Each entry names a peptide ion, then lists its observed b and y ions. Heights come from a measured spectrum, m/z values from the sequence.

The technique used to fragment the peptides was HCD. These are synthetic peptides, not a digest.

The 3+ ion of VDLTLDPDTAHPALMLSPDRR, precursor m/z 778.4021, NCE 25
175.119/1.0 y1
215.103/4.0 b2
328.187/5.0 b3
331.220/3.0 y2
429.234/9.0 b4
542.318/3.0 b5
578.319/3.0 y10++
657.345/7.0 b6
732.891/8.0 y13++
790.404/3.0 y14++
838.930/100.0 y15++
896.444/49.0 y16++
952.986/28.0 y17++
1003.510/19.0 y18++
1060.052/4.0 y19++
1117.565/1.0 y20++

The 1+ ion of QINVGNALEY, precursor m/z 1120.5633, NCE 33
242.150/27.6 b2
356.193/100.0 b3
455.261/29.3 b4
495.245/15.5 y4
609.288/29.3 y5
697.363/20.7 b7

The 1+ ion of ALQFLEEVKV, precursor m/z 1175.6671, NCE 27
313.187/15.0 b3
460.255/24.0 b4
474.292/11.0 y4
573.340/27.0 b5
603.335/17.0 y5
702.382/35.0 b6
716.419/9.0 y6
831.425/100.0 b7
863.487/12.0 y7
930.493/82.0 b8
991.546/7.0 y8
1058.588/9.0 b9

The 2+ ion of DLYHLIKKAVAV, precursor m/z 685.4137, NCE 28
189.123/8.0 y2
229.118/5.0 b2
288.192/3.0 y3
359.229/1.0 y4
392.182/2.0 b3
487.324/6.0 y5
489.827/27.0 y9++
506.303/4.0 b8++
529.241/17.0 b4
541.821/14.0 b9++
571.358/21.0 y10++
591.356/100.0 b10++
615.419/10.0 y6
626.874/92.0 b11++
627.900/15.0 y11++
642.325/20.0 b5
728.503/15.0 y7
755.409/13.0 b6
841.587/11.0 y8
883.504/3.0 b7
978.646/6.0 y9
1011.599/4.0 b8
1082.636/4.0 b9
1181.704/3.0 b10

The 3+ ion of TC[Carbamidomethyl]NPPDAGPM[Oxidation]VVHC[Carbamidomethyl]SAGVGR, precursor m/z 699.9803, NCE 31
175.119/2.0 y1
232.140/4.0 y2
262.086/41.0 b2
376.129/10.0 b3
388.230/3.0 y4
422.198/5.0 y8++
459.267/1.0 y5
521.267/2.0 y10++
546.299/5.0 y6
643.311/9.0 y12++
671.821/16.0 y13++
706.330/13.0 y7
707.340/23.0 y14++
764.853/10.0 y15++
813.380/51.0 y16++
843.389/19.0 y8
861.906/100.0 y17++
918.928/13.0 y18++
942.457/10.0 y9
1041.526/3.0 y10
1285.614/3.0 y12
1342.635/3.0 y13
1413.673/1.0 y14
1625.752/1.0 y16

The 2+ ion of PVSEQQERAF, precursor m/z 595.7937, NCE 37
166.086/5.0 y1
197.128/18.0 b2
237.123/1.0 y2
284.160/7.0 b3
393.224/9.0 y3
413.203/2.0 b4
477.736/1.0 b8++
522.267/6.0 y4
650.326/10.0 y5
778.384/18.0 y6
907.427/11.0 y7
994.459/100.0 y8
1093.527/30.0 y9

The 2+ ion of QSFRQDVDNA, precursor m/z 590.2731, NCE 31
204.098/51.1 y2
216.098/19.2 b2
319.125/19.2 y3
324.167/2.1 b5++
363.166/4.3 b3
381.680/23.4 b6++
418.193/2.1 y4
431.214/12.8 b7++
488.728/21.3 b8++
519.267/12.8 b4
545.749/23.4 b9++
647.326/10.6 b5
762.353/74.5 b6
861.421/55.3 b7
964.448/23.4 y8
976.448/100.0 b8
1051.480/12.8 y9

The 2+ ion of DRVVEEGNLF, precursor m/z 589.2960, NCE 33
166.086/73.0 y1
272.135/8.0 b2
279.170/23.0 y2
300.161/2.0 b5++
364.682/3.0 b6++
371.204/7.0 b3
393.193/3.0 b7++
450.215/2.0 b8++
470.272/34.0 b4
506.757/16.0 b9++
599.315/26.0 b5
728.357/19.0 b6
785.379/22.0 b7
899.422/100.0 b8
1012.506/13.0 b9